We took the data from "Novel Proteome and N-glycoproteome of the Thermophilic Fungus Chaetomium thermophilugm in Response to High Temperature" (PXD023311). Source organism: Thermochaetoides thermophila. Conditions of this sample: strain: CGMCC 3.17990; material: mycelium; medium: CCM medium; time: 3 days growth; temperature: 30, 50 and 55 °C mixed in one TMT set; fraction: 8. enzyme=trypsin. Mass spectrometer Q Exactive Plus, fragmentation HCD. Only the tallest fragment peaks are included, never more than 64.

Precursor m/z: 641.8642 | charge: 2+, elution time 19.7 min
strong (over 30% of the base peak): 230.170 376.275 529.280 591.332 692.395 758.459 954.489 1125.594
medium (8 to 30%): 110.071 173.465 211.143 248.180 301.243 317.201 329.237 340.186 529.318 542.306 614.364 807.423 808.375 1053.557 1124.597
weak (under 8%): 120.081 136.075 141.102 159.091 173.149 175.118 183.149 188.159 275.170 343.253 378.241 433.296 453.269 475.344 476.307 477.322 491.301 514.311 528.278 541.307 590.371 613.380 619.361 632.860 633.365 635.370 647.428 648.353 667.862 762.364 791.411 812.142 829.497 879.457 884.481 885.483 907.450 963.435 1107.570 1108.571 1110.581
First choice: [TMT6plex]-VFDGC[Carbamidomethyl]VK[TMT6plex]
Confidence: 99%
Other candidates: n/a
Modified residues: a TMT 6/10/11-plex tag on the N-terminus, carbamidomethylation on C5 and a TMT 6/10/11-plex tag on K7; Chemical formula: C52[13C]8H97N11[15N]2O15S; Monoisotopic mass: 1281.7157 Da; Intensity explained: 39%; From protein: GTPase-like protein (CTHT_0046920, G0S9R9); Position in protein: 327-333; Observed mass: 1281.714 Da; Order not shown by the fragments: none
Annotated peaks: 230.170 whole tag; 692.395 y4; 591.332 b3; 954.489 y6; 376.275 y1; 329.237 b1; 301.243 a1; 807.423 y5; 808.375 b5; 476.307 b2; 475.344 y2; 633.365 precursor-H2O++ iso1; 907.450 b6; 120.081 imm(F); 648.353 b4; 632.860 precursor-H2O++; 635.370 y3; 879.457 a6